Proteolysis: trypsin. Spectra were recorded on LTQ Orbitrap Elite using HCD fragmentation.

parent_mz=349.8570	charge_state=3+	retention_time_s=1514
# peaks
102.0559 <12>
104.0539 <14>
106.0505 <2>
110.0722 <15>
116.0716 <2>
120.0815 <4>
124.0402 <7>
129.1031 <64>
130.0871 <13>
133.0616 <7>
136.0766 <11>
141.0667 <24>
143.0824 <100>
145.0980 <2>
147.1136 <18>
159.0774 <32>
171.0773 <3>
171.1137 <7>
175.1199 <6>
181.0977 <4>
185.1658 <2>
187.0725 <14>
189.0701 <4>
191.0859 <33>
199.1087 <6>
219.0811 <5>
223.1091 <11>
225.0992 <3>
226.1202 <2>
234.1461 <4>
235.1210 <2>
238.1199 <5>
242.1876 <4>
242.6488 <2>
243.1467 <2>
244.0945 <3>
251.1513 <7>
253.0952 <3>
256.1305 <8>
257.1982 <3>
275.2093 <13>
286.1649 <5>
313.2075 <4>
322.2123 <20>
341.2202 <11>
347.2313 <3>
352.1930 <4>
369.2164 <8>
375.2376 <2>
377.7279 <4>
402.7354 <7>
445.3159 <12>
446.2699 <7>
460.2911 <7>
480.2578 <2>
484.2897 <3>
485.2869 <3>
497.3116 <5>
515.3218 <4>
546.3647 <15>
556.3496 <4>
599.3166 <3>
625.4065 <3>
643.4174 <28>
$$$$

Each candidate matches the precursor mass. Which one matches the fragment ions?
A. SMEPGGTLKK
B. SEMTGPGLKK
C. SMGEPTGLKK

Option C, SMGEPTGLKK. Ion matches (b and y): 4 for A, 3 for B and 7 for C.

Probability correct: 0.99
Ion assignments: 102.0559: imm. E, 104.0539: imm. M, 129.1031: y1-H2O, 130.0871: y1-NH3, 147.1136: y1, 191.0859: a2, 219.0811: b2, 238.1199: internal PTG-H2O, 256.1305: internal PTG, 257.1982: y2-H2O, 275.2093: y2, 313.2075: y6-H2O++, 322.2123: y6++, 369.2164: internal PTGL, 377.7279: y7-H2O++, 445.3159: y4, 497.3116: internal PTGLK, 546.3647: y5, 625.4065: y6-H2O, 643.4174: y6